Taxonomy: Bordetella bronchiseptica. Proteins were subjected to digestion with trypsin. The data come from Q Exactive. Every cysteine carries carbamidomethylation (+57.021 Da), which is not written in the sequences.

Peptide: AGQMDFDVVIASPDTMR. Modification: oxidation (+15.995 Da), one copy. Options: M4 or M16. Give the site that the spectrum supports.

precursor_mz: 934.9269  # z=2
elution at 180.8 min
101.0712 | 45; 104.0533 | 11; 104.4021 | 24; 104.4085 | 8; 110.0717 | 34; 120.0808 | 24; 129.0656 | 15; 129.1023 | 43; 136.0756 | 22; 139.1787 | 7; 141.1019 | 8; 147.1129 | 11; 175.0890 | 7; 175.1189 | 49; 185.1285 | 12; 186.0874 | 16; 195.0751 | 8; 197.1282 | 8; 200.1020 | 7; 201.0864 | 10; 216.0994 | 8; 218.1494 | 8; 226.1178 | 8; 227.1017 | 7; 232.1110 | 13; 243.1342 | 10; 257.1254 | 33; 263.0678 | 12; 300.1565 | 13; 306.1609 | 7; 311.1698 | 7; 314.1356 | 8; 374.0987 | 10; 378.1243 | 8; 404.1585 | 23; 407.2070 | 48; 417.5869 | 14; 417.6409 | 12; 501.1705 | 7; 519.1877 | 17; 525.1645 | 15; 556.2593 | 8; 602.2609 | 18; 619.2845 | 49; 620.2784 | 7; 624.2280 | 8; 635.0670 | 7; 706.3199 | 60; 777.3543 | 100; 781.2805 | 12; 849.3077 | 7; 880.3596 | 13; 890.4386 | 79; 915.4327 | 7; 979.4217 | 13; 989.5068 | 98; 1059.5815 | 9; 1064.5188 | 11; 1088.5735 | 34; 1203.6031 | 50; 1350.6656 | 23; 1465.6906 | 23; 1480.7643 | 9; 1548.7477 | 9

The site that agrees with y7 at 777.3543, y8 at 890.4386 and y9 at 989.5068 is M4 and not M16. The site is M4, and the peptide is written AGQM[+15.9949]DFDVVIASPDTMR.

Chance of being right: 99%
What each peak is: y1 (175.12); y2 (306.16); y3 (407.21); y5 (619.28); y6 (706.32); y7 (777.35); y8 (890.44); y9 (989.51); y10 (1088.57); y11 (1203.60); y12 (1350.67); y13 (1465.69); b2 (129.07); b3 (257.13); b4 (404.16); b5 (519.19); b7 (781.28); b9 (979.42); y5-17 (602.26); b5-18 (501.17); a2 (101.07); IA internal (185.13); GQ internal (186.09); M[+15.9949]D internal (263.07); PDT internal (314.14); M[+15.9949]DFD internal (525.16); immonium M (104.05); immonium F (120.08)